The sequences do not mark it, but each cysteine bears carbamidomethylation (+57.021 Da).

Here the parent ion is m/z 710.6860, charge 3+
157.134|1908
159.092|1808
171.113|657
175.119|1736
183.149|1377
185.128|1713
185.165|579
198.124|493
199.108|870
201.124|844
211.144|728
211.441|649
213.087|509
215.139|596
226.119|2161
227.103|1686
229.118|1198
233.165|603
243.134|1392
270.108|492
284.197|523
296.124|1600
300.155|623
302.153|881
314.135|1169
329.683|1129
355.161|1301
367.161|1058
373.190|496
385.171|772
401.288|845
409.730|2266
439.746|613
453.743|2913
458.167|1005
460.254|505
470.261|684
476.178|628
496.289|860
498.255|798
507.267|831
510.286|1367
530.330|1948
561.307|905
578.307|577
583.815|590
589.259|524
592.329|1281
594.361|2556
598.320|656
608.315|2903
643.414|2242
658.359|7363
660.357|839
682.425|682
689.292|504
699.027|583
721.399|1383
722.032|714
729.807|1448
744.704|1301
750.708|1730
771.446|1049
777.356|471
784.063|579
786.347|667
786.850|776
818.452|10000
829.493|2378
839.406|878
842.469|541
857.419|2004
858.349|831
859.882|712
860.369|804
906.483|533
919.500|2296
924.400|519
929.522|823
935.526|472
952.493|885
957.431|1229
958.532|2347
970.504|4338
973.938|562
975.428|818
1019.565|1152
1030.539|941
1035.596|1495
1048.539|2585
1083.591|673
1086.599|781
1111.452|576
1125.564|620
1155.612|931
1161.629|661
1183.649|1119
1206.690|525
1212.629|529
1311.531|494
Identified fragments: y5 561.31, y6 658.36, y6^2 329.68, y7 771.45, y8 842.47, y9 929.52, y11 1155.61, y11^2 578.31, b3 476.18, b4 589.26, b8 975.43, y6-64 594.36, b3-18 458.17, b7-18 858.35, b8-18 957.43, imm W 159.09
Sequences that fit:
1) EW(+31.99)QLEGTVPESALPPGM(+15.99)LK [very weak, 35%]
2) something unlisted [moderate, 65%]

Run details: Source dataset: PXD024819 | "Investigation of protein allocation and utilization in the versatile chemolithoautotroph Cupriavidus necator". Material from Cupriavidus necator H16 was analysed. The sample: strain: H16 (DSM 428); genome: GCA_000009285.2; material: whole cells; setting: chemostat steady state; medium: minimal medium, ammonium limitation (fructose carbon source); dilution rate: 0.25 per hour. Protease for the digest: trypsin. Run on Q Exactive HF, fragmented with HCD.